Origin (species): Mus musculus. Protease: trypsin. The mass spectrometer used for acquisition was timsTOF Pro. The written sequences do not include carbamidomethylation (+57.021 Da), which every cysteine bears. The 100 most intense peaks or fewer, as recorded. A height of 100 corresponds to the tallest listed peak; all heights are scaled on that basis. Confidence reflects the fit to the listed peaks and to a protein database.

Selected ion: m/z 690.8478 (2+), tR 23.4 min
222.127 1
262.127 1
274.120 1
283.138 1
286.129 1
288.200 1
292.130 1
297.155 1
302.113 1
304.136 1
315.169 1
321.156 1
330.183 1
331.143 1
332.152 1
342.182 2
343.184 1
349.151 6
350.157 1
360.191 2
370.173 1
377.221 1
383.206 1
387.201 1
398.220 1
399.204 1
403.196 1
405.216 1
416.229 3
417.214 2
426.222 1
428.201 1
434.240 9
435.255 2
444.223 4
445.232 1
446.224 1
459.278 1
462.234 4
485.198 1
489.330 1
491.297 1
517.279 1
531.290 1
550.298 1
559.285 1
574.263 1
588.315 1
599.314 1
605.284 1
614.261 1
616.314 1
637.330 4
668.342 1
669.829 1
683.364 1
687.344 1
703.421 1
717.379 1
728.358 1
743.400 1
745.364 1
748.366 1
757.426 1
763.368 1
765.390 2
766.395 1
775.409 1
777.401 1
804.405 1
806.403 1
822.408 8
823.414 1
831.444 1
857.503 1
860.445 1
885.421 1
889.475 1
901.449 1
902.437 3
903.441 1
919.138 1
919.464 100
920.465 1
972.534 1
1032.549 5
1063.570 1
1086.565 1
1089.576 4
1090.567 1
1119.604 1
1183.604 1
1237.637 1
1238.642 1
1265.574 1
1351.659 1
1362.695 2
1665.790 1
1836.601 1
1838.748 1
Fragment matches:
- y2, 288.20
- y4, 550.30
- y5, 637.33
- y6, 765.39
- y7, 822.41
- y8, 919.46
- y9, 1032.55
- y10, 1089.58
- b3, 292.13
- b4, 349.15
- b5, 462.23
- b6, 559.29
- b7, 616.31
- y6-NH3, 748.37
- y7-H2O, 804.41
- y7-NH3 2+, 403.20
- y8-H2O, 901.45
- y8-NH3, 902.44
- b3-H2O, 274.12
- b4-H2O, 331.14
- b5-H2O, 444.22
- a4, 321.16
- a5, 434.24
- a6, 531.29
- a7, 588.32
- internal PGQ, 283.14
- internal PGQS, 370.17
- internal SFGL, 405.22
- internal PGQSD, 485.20
- b4 iso1, 350.16
- y6 iso1, 766.40
- y7 iso1, 823.41
- y8-NH3 iso1, 903.44
- y8 iso1, 920.47
Peptide candidates: {"GSFGLPGQSDFLR": "secure"}
Modifications: none; Chemical formula: C62H93N17O19; Precursor mass error: -1.7 ppm; Matched intensity: 81%; Cleavages seen: 8 of 12; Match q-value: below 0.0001; From protein: Membrane-associated phosphatidylinositol transfer protein 2 (Pitpnm2, Q6ZPQ6)